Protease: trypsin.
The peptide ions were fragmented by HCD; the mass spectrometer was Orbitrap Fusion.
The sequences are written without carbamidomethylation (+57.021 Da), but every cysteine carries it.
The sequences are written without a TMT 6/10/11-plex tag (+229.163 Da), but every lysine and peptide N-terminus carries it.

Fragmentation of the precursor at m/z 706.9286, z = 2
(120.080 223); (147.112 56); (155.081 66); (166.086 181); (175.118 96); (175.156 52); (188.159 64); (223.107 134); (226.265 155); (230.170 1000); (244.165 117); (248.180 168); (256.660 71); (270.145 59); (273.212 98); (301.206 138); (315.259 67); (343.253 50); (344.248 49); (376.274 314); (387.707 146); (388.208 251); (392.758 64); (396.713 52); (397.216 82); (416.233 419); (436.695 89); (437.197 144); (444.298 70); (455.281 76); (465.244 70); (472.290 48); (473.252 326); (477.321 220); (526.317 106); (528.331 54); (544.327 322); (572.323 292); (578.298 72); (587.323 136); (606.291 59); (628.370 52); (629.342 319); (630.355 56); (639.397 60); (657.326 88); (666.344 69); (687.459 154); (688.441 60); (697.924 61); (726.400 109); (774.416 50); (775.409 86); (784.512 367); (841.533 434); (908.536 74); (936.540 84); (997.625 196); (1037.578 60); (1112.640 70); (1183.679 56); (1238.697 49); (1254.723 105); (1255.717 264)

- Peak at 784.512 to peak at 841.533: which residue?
  Peak-to-peak difference 57.021; matches glycine (G), residue mass 57.021.

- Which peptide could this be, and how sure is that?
    ADGVGPPLTK (99%)

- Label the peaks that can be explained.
  * 155.08 = GP internal
* 230.17 = tag ion
* 273.21 = a1
* 301.21 = b1
* 376.27 = y1
* 392.76 = y5^2+
* 416.23 = b2
* 473.25 = b3
* 477.32 = y2
* 544.33 = a4
* 572.32 = b4
* 629.34 = b5
* 687.46 = y4
* 697.92 = precursor-H2O^2+
* 726.40 = b6
* 784.51 = y5
* 841.53 = y6
* 908.54 = a8
* 936.54 = b8
* 997.63 = y8
* 1037.58 = b9
* 1112.64 = y9

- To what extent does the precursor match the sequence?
  By calculation the m/z is 706.9293, which means an error of -1.0 ppm.

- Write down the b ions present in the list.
  b1, b2, b3, b4, b5, b6, b8 and b9.

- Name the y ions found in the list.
  y1, y2, y4, y5, y6, y8 and y9.

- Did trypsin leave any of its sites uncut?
  None were missed.